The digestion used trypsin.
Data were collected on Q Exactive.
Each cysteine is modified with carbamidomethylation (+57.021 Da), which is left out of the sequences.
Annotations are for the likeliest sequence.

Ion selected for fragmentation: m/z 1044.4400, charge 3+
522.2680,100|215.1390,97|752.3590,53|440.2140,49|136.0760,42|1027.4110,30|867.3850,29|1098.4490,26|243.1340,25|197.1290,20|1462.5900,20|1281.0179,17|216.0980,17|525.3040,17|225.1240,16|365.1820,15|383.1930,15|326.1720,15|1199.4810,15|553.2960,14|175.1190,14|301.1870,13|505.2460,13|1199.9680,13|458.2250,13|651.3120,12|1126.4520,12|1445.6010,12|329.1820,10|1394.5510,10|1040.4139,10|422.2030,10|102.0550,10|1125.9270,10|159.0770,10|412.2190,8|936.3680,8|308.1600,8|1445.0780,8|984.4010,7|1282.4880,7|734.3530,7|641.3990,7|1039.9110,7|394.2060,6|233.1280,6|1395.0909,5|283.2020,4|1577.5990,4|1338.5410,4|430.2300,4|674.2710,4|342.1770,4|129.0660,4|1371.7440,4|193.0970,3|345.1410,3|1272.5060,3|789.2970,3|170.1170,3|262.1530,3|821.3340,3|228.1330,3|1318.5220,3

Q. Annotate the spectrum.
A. 175.1190: y_1 +R | 262.1530: y_2 +S | 522.2680: y_4 +PY | 651.3120: y_5 +E | 752.3590: y_6 +T | 867.3850: y_7 +D | 1027.4110: y_8 +C | 1098.4490: y_9 +A | 1318.5220: y_11 +GY | 1462.5900: y_13 +GS | 1577.5990: y_14 +D | 789.2970: y_14++ | 1039.9110: y_18++ | 1125.9270: y_20++ +GD | 1199.4810: y_21++ +F | 1281.0179: y_22++ +Y | 1394.5510: y_25++ +GGI | 1445.0780: y_26++ +T | 243.1340: b_2 +EL | 458.2250: b_5 +TGG | 505.2460: y_4-NH3 | 734.3530: y_6-H2O | 1272.5060: y_22-NH3++ | 225.1240: b_2-H2O | 326.1720: b_3-H2O | 383.1930: b_4-H2O | 440.2140: b_5-H2O | 553.2960: b_6-H2O | 102.0550: a_1 | 215.1390: a_2 | 430.2300: a_5 | 159.0770: internal-TG | 216.0980: internal-TGG | 228.1330: internal-GGI | 329.1820: internal-LTGG | 136.0760: imm(Y) | 1040.4139: y_18++ isotope

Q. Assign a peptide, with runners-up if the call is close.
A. ELTGGIYFGDRTEDDGSGYACDTEPYSR
Estimated confidence: very strong

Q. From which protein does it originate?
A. 3-isopropylmalate dehydrogenase (leu-1, P34738), residues 138 to 165.